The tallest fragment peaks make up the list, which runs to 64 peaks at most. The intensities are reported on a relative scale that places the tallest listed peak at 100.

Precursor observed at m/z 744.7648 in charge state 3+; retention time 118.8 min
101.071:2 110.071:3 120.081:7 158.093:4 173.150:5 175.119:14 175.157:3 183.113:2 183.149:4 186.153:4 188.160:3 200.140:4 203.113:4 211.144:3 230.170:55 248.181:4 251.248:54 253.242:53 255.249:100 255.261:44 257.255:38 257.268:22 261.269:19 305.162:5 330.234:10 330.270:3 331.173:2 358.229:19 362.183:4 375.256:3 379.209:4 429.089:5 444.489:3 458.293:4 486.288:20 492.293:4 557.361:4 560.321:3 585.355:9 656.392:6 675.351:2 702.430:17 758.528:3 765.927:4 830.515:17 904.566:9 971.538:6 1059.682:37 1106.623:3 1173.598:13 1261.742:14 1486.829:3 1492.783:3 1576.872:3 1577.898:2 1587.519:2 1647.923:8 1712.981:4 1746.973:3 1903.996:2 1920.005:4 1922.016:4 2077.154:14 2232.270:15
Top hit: (+229.16)-QQVASLDSDK(+229.16)PILGFR (99%)
Modifications: a TMT 6/10/11-plex tag on the N-terminus and a TMT 6/10/11-plex tag on K10 | Calculated mass: 2231.2680 Da | Matched intensity: 39% | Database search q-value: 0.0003 | Taxon: Cyprinodon variegatus | Neutral mass: 2231.273 Da
Interpreted peaks: 101.07 -> imm Q | 120.08 -> imm F | 158.09 -> y1-NH3 | 175.12 -> y1 | 230.17 -> whole tag | 305.16 -> y2-NH3 | 330.23 -> a1 | 358.23 -> b1 | 362.18 -> y3-NH3 | 379.21 -> y3 | 458.29 -> a2 | 486.29 -> b2 | 492.29 -> y4 | 557.36 -> a3 | 560.32 -> internal-SDK(+229.16) | 585.36 -> b3 | 656.39 -> b4 | 675.35 -> internal-DSDK(+229.16) | 702.43 -> y6 | 765.93 -> b10^2+ | 971.54 -> b7 | 1059.68 -> y7 | 1173.60 -> b9 | 1261.74 -> y9 | 1647.92 -> y13 | 2232.27 -> precursor

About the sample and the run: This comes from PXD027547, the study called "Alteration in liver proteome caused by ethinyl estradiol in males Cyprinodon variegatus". Sample origin: Cyprinodon variegatus. The sample: run type: fraction series; material: liver; sex: male; TMT mix: 5 ethinyl estradiol 100 ng/L pools and 5 solvent control (DMSO) pools; time: 7 days exposure. The peptides come from proteins digested with trypsin. What were the spectra measured on? LTQ Orbitrap Elite.